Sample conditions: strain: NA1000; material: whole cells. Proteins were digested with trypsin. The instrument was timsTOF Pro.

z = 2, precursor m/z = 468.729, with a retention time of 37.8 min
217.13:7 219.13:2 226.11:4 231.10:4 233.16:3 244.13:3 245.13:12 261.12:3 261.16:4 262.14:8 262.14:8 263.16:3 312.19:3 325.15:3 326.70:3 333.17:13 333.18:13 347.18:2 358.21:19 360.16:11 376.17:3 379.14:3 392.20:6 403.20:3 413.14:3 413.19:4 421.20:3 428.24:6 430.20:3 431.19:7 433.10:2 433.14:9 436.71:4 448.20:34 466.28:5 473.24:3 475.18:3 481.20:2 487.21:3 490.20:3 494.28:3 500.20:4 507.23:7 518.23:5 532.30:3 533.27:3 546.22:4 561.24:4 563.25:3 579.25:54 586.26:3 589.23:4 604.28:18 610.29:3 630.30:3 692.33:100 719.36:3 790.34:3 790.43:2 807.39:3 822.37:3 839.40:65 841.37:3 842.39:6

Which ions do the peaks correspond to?
y2 +DK (262.14), y3 +A (333.18), y4 +D (448.20), y5 +M (579.25), y6 +L (692.33), y7 +F (839.40), b2 +PF (245.13), b3 +L (358.21), b5 +MD (604.28), b7 +AD (790.34), y2-H2O (244.13), y4-H2O (430.20), y5-H2O (561.24), y7-NH3 (822.37), b5-H2O (586.26), a2 (217.13), int. FL-CO (233.16), int. FL (261.16), int. FLM (392.20), int. MDAD (433.14), int. FLMD (507.23)

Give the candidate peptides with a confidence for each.
PFLMDADK
Confidence: 0.99

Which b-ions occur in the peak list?
b2, b3, b5 and b7.

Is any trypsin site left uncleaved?
It has none.

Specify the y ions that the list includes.
y2, y3, y4, y5, y6 and y7.

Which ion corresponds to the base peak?
The m/z 692.33 peak is y6, meaning the last 6 residues (LMDADK), charge 1+.